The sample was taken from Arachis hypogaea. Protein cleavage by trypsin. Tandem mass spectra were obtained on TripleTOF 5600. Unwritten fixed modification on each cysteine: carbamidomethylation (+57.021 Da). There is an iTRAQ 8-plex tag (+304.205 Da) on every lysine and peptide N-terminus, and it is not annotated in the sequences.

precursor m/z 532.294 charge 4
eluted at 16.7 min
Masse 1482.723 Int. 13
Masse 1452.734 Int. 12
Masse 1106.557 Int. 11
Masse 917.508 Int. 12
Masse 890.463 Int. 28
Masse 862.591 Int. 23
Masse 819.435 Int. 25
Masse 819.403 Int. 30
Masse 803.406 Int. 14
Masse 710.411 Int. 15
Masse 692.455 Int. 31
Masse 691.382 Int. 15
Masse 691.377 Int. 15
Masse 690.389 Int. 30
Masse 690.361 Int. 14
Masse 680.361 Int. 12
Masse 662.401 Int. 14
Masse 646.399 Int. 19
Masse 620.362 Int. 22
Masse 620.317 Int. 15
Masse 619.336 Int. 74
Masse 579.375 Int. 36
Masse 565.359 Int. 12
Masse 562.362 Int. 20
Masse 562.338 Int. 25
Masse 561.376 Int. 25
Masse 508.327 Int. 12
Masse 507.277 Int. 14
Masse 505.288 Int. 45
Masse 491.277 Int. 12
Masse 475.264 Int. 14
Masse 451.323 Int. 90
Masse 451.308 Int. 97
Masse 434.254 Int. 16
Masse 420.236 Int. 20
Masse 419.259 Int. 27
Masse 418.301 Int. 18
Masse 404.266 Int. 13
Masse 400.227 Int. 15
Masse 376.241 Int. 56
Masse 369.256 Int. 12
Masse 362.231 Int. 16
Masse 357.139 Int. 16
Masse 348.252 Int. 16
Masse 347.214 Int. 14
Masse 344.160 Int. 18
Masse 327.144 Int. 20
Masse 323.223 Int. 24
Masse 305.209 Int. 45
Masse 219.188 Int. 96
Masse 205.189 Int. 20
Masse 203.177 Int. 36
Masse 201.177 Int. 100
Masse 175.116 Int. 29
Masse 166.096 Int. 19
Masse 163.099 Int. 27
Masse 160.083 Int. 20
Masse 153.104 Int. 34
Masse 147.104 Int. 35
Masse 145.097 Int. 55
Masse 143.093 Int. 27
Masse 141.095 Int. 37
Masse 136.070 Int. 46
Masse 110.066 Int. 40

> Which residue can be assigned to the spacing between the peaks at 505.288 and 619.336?
The gap equals 114.048 and corresponds to asparagine (N), which has a residue mass of 114.043.

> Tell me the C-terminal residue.
Lysine [K].

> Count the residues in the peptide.
Peptide length = 15 residues.

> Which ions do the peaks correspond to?
451.323 [y1]; 579.375 [y2]; 692.455 [y3]; 376.241 [b1]; 505.288 [b2]; 619.336 [b3]; 690.361 [b4]; 819.403 [b5]; 890.463 [b6]; 562.338 [y2-17]; 348.252 [a1]; 305.209 [tag ion]

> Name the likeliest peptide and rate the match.
AENAEASDTAGLLQK
Assignment confidence: confident, 99%
Alternatives: nothing close

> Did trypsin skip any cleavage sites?
None were missed.

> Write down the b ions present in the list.
b1, b2, b3, b4, b5 and b6.

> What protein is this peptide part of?
RanBD1 domain-containing protein (Ahy_B05g073779, A0A444YWY8), residues 115 to 129.

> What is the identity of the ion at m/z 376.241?
The signal at m/z 376.241 corresponds to b1, namely the first residue (A), charge 1+.